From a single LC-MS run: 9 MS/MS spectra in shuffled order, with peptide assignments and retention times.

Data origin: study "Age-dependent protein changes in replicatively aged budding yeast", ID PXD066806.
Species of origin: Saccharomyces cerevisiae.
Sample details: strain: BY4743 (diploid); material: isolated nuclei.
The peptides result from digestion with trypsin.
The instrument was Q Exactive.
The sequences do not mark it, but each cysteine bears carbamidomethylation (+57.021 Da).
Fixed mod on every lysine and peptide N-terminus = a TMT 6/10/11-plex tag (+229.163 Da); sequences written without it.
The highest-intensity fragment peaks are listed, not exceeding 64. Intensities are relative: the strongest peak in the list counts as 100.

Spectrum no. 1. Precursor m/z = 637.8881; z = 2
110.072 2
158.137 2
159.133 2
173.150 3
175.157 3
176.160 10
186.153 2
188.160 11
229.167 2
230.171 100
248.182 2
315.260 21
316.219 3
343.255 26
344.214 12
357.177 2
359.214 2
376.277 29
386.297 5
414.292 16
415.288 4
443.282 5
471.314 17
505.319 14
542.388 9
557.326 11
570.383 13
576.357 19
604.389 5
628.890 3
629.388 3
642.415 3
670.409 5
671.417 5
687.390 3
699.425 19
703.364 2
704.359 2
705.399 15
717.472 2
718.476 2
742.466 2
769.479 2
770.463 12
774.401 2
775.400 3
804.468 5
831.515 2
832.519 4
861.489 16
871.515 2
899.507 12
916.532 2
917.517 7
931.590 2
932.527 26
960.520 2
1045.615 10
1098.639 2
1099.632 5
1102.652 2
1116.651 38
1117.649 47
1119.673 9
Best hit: LAGVEAEK
Est. probability: 99%
Peak identities:
* 376.277 = y1
* 505.319 = y2
* 576.357 = y3
* 705.399 = y4
* 804.468 = y5
* 861.489 = y6
* 932.527 = y7
* 343.255 = b1
* 414.292 = b2
* 471.314 = b3
* 570.383 = b4
* 699.425 = b5
* 770.463 = b6
* 899.507 = b7
* 687.390 = y4-H2O
* 315.260 = a1
* 386.297 = a2
* 542.388 = a4
* 742.466 = a6
* 871.515 = a7
* 628.890 = prec-H2O²⁺
* 357.177 = internal AGVE
* 230.171 = intact tag
* 629.388 = prec-H2O²⁺ isotope
Eluted at 69.4 min

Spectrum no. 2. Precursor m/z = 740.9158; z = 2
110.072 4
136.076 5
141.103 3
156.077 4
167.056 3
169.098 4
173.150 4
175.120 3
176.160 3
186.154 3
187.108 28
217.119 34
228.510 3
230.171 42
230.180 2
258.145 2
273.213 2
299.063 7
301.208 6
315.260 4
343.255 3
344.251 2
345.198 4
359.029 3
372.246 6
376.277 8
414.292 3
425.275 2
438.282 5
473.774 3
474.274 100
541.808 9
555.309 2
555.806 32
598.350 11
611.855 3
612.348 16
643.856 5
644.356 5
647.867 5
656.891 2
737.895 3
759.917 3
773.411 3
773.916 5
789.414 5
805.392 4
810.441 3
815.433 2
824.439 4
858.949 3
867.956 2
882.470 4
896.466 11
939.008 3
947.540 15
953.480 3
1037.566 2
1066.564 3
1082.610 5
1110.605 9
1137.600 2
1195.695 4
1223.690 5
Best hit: MKNDYLAPA
Est. probability: 90%
Peak identities:
* 187.108 = y2
* 258.145 = y3
* 947.540 = b4
* 474.274 = b4²⁺
* 1110.605 = b5
* 555.806 = b5²⁺
* 1223.690 = b6
* 612.348 = b6²⁺
* 647.867 = b7²⁺
* 169.098 = y2-H2O
* 1082.610 = a5
* 1195.695 = a6
* 136.076 = imm. Y
* 230.171 = intact tag
Eluted at 77.5 min

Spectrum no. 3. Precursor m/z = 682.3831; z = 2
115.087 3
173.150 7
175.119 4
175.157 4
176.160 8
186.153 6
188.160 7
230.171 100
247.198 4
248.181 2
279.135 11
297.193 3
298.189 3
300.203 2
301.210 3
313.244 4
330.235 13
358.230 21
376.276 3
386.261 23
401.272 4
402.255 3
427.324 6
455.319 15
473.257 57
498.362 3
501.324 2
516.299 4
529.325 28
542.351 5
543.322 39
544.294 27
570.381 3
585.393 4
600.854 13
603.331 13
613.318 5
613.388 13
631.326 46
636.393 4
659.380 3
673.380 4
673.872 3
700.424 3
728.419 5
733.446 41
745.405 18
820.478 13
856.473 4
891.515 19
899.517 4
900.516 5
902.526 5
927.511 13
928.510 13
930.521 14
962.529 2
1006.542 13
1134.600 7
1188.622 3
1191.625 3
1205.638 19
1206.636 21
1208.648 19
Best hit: QDASPKPY
Est. probability: 99%
Peak identities:
* 279.135 = y2
* 636.393 = y3
* 733.446 = y4
* 820.478 = y5
* 891.515 = y6
* 1006.542 = y7
* 358.230 = b1
* 473.257 = b2
* 544.294 = b3
* 631.326 = b4
* 543.322 = b6²⁺
* 613.318 = b4-H2O
* 330.235 = a1
* 516.299 = a3
* 603.331 = a4
* 673.380 = prec-H2O²⁺
* 673.872 = prec-NH3²⁺
* 427.324 = internal PK-CO
* 455.319 = internal PK
* 542.351 = internal SPK
* 613.388 = internal ASPK
* 230.171 = intact tag
Eluted at 55.7 min

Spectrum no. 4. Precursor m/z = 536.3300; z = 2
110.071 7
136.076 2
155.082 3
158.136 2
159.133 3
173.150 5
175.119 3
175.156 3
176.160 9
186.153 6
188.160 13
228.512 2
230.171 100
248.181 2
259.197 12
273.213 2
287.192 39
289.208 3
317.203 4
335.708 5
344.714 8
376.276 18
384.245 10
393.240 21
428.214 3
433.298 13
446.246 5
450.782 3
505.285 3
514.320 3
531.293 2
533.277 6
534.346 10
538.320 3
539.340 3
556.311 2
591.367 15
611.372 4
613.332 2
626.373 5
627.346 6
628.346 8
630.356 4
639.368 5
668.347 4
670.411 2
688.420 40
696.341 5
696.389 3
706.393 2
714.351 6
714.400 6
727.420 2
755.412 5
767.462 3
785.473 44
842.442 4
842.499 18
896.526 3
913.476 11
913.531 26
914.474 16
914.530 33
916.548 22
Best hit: GPPGTGK
Est. probability: 99%
Peak identities:
* 376.276 = y1
* 433.298 = y2
* 534.346 = y3
* 591.367 = y4
* 688.420 = y5
* 344.714 = y5²⁺
* 785.473 = y6
* 393.240 = y6²⁺
* 287.192 = b1
* 384.245 = b2
* 538.320 = b4
* 639.368 = b5
* 696.389 = b6
* 670.411 = y5-H2O
* 335.708 = y5-H2O²⁺
* 767.462 = y6-H2O
* 259.197 = a1
* 611.372 = a5
* 230.171 = intact tag
Eluted at 42.3 min

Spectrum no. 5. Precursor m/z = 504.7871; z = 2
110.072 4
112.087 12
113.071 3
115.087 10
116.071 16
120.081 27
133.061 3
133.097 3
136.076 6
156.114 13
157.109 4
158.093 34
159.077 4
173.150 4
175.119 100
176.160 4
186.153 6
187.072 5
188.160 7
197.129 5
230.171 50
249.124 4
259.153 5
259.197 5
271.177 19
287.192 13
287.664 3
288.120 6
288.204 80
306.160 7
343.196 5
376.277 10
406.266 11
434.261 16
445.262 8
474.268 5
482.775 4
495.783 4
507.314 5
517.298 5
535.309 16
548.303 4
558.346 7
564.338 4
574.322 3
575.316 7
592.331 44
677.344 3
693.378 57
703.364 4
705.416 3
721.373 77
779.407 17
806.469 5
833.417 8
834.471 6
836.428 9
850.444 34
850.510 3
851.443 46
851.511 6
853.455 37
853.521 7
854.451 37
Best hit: GFTGELR
Est. probability: 99%
Peak identities:
* 175.119 = y1
* 288.204 = y2
* 474.268 = y4
* 575.316 = y5
* 287.192 = b1
* 434.261 = b2
* 535.309 = b3
* 592.331 = b4
* 721.373 = b5
* 157.109 = y1-H2O
* 158.093 = y1-NH3
* 271.177 = y2-NH3
* 517.298 = b3-H2O
* 574.322 = b4-H2O
* 703.364 = b5-H2O
* 259.197 = a1
* 406.266 = a2
* 507.314 = a3
* 564.338 = a4
* 693.378 = a5
* 495.783 = prec-H2O²⁺
* 159.077 = internal TG
* 187.072 = internal GE
* 249.124 = internal FT
* 288.120 = internal TGE
* 112.087 = imm. R-NH3
* 120.081 = imm. F
* 230.171 = intact tag
Eluted at 62.8 min

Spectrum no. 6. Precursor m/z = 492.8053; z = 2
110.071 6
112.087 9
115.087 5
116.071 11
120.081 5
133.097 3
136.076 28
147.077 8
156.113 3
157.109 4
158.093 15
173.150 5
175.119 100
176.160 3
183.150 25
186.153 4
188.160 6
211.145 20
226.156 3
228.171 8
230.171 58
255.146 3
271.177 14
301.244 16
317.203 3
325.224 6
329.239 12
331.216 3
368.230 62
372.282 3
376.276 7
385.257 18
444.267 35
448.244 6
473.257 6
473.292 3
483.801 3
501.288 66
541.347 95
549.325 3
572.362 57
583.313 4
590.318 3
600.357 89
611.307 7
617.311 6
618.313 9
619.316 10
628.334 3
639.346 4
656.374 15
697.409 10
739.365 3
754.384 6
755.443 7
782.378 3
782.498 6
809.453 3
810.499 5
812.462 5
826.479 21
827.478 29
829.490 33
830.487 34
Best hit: VN(deam)GVPLR
Est. probability: 99%
Peak identities:
* 175.119 = y1
* 385.257 = y3
* 541.347 = y5
* 271.177 = y5²⁺
* 656.374 = y6
* 329.239 = b1
* 444.267 = b2
* 501.288 = b3
* 600.357 = b4
* 697.409 = b5
* 810.499 = b6
* 157.109 = y1-H2O
* 158.093 = y1-NH3
* 368.230 = y3-NH3
* 639.346 = y6-NH3
* 301.244 = a1
* 473.292 = a3
* 572.362 = a4
* 782.498 = a6
* 483.801 = prec-H2O²⁺
* 183.150 = internal PL-CO
* 211.145 = internal PL
* 112.087 = imm. R-NH3
* 230.171 = intact tag
Eluted at 65.3 min

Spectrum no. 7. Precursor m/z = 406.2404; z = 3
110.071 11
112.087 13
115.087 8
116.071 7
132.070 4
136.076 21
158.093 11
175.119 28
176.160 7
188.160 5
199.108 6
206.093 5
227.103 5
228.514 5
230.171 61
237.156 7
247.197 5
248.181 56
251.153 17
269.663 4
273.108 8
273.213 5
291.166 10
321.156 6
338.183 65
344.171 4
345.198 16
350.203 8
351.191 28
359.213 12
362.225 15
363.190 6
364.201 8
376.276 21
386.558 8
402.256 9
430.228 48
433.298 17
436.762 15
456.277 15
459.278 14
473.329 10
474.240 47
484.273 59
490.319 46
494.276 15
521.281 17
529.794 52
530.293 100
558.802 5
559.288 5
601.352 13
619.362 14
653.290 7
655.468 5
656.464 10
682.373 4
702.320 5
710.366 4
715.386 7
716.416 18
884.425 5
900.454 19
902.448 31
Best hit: DRPEGGK
Est. probability: 99%
Peak identities:
* 376.276 = y1
* 433.298 = y2
* 490.319 = y3
* 619.362 = y4
* 716.416 = y5
* 436.762 = y6²⁺
* 345.198 = b1
* 251.153 = b2²⁺
* 364.201 = b4²⁺
* 601.352 = y4-H2O
* 484.273 = b2-NH3
* 291.166 = b3-NH3²⁺
* 710.366 = b4-NH3
* 112.087 = imm. R-NH3
* 230.171 = intact tag
Eluted at 27.6 min

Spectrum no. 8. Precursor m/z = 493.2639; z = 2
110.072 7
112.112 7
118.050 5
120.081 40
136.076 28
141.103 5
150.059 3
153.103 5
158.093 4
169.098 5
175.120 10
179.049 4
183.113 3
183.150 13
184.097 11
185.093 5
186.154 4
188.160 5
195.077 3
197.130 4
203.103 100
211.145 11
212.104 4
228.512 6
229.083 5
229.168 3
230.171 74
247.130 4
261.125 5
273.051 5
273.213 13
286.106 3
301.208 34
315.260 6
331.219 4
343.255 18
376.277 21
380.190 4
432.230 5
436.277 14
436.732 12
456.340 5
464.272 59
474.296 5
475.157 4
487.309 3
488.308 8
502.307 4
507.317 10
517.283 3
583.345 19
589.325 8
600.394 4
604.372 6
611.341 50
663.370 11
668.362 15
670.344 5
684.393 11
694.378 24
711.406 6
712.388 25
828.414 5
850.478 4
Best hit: AYFTAPS
Est. probability: 90%
Peak identities:
* 203.103 = y2
* 301.208 = b1
* 464.272 = b2
* 611.341 = b3
* 712.388 = b4
* 185.093 = y2-H2O
* 694.378 = b4-H2O
* 273.213 = a1
* 436.277 = a2
* 583.345 = a3
* 684.393 = a4
* 141.103 = internal AP-CO
* 169.098 = internal AP
* 120.081 = imm. F
* 136.076 = imm. Y
* 230.171 = intact tag
Eluted at 83.2 min

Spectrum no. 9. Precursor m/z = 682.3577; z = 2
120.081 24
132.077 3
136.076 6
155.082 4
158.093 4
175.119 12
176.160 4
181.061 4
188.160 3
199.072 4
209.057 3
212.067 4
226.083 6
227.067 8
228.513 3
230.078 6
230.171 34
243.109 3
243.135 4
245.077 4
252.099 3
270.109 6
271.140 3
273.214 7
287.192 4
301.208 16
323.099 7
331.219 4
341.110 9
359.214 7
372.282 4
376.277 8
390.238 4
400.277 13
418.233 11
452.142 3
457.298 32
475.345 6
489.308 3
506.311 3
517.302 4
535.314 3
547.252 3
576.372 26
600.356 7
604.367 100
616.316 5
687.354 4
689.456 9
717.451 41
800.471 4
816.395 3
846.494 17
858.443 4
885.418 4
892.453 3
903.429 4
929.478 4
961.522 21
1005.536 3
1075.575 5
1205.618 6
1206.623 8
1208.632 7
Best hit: AVGFIEDNQAA
Est. probability: 99%
Peak identities:
* 301.208 = b1
* 400.277 = b2
* 457.298 = b3
* 604.367 = b4
* 717.451 = b5
* 846.494 = b6
* 961.522 = b7
* 1075.575 = b8
* 271.140 = y3-H2O
* 273.214 = a1
* 372.282 = a2
* 576.372 = a4
* 689.456 = a5
* 227.067 = internal ED-H2O
* 230.078 = internal DN
* 243.109 = internal NQ
* 243.135 = internal IE
* 245.077 = internal ED
* 120.081 = imm. F
* 230.171 = intact tag
Eluted at 91.6 min